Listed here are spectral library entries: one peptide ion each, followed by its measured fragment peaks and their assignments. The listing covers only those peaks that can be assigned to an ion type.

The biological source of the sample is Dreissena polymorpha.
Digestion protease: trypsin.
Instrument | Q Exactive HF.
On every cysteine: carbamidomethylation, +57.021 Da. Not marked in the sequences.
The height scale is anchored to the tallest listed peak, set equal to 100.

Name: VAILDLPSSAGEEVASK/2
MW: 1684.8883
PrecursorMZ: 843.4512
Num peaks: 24
129.103 25 y1-H2O
143.118 7 a2
147.113 7 y1
171.113 25 b2
234.145 5 y2
284.197 35 b3
300.155 8 EVA internal
305.183 6 y3
342.202 27 ILD internal
404.248 6 y4
413.238 20 AILD internal
484.316 12 a5
494.296 6 b5-H2O
512.309 27 b5
529.223 5 PSSAGE internal
531.259 6 y11^2+
533.290 7 y5
719.356 8 y7
790.390 3 y8
877.423 8 y9
964.458 10 y10
1061.511 100 y11
1289.626 17 y13
1402.712 8 y14
Match confidence: 0.99

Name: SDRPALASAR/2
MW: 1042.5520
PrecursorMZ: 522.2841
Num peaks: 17
86.097 34 immonium L/I
112.087 26 immonium R-NH3
157.109 9 y1-H2O
158.093 12 y1-NH3
175.119 100 y1
203.066 8 b2
331.170 10 a3
343.204 7 y7^2+
359.167 33 b3
412.741 10 y8-NH3^2+
421.252 69 y8^2+
513.276 9 precursor-H2O^2+
588.347 8 y6
640.342 7 b6
685.400 73 y7
711.381 6 b7
798.405 8 b8
Match confidence: 0.99

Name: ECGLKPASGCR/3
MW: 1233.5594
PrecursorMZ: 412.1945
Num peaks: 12
86.097 79 immonium L/I
102.055 12 a1
133.043 7 immonium C(cam)
175.119 57 y1
324.151 7 y6^2+
329.090 11 b3-H2O
379.191 8 y7-H2O^2+
388.198 8 y7^2+
392.169 20 y3
479.203 26 y4
550.238 28 y5
647.293 100 y6
Match confidence: 0.99